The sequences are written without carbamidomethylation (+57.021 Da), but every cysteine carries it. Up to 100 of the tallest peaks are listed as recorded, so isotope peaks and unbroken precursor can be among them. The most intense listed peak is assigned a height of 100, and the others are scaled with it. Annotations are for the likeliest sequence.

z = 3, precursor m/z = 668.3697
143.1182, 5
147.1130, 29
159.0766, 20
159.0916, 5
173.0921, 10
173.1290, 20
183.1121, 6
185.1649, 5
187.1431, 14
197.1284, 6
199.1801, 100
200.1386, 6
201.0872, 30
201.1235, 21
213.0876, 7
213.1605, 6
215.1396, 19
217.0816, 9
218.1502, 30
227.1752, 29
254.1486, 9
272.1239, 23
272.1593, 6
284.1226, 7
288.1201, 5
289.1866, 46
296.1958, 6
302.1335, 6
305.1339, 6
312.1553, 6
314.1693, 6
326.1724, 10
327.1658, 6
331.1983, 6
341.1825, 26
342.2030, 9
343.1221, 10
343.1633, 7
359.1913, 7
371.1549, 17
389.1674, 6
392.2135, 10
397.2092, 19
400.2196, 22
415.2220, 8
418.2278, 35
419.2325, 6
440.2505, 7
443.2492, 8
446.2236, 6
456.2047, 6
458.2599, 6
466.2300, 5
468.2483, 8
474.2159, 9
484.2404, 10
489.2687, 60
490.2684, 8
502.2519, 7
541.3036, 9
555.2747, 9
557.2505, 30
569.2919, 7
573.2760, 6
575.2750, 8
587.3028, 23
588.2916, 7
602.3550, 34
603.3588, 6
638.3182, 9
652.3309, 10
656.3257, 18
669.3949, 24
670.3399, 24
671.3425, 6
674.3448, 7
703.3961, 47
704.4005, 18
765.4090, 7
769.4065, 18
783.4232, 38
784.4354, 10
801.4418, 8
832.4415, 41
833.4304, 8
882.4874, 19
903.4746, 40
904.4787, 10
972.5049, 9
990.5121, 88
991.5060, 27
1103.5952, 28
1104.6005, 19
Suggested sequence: none found
Neutral mass: 2002.087 Da

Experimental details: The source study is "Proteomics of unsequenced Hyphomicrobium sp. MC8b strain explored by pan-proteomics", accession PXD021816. The sample comes from Hyphomicrobium sp. MC8b. Sample details: strain: MC8b; material: cells; medium: mineral minimal medium; time: exponential phase; genome: PRJEB40967. The digestion used trypsin. The measurements were made on Q Exactive HF.